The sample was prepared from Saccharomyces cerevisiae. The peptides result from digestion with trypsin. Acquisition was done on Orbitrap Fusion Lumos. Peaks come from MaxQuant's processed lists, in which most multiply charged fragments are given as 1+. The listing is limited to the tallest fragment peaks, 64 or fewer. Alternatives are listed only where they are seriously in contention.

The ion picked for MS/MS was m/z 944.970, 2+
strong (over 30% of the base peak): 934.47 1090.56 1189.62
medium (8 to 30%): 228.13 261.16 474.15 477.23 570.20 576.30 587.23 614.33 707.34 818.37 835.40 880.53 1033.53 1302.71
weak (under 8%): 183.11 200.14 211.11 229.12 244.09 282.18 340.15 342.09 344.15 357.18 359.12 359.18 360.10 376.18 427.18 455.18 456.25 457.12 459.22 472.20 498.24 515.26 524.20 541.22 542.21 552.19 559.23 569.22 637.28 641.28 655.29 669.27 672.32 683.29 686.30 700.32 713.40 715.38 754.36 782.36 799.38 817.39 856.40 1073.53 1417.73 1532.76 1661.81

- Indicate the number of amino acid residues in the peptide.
  Residue count: 17.

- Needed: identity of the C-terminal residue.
  K (lysine).

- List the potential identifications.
  LNEDDLVGVVQMVTDNK
ID confidence: firm
Alternatives: n/a

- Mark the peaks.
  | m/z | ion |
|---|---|
| 261.16 | y2 |
| 376.18 | y3 |
| 477.23 | y4 |
| 576.30 | y5 |
| 707.34 | y6 |
| 835.40 | y7 |
| 934.47 | y8 |
| 1033.53 | y9 |
| 1090.56 | y10 |
| 1189.62 | y11 |
| 1302.71 | y12 |
| 1417.73 | y13 |
| 1532.76 | y14 |
| 1661.81 | y15 |
| 228.13 | b2 |
| 357.18 | b3 |
| 472.20 | b4 |
| 587.23 | b5 |
| 700.32 | b6 |
| 799.38 | b7 |
| 856.40 | b8 |
| 459.22 | y4-H2O |
| 817.39 | y7-H2O |
| 818.37 | y7-NH3 |
| 1073.53 | y10-NH3 |
| 211.11 | b2-NH3 |
| 340.15 | b3-NH3 |
| 455.18 | b4-NH3 |
| 569.22 | b5-H2O |
| 570.20 | b5-NH3 |
| 683.29 | b6-NH3 |
| 782.36 | b7-NH3 |
| 200.14 | a2 |
| 559.23 | a5 |
| 672.32 | a6 |
| 229.12 | internal DL |
| 244.09 | internal NE |
| 342.09 | internal EDD-H2O |
| 344.15 | internal DDL |
| 359.12 | internal NED |
| 359.18 | internal VQM |
| 360.10 | internal EDD |
| 474.15 | internal NEDD |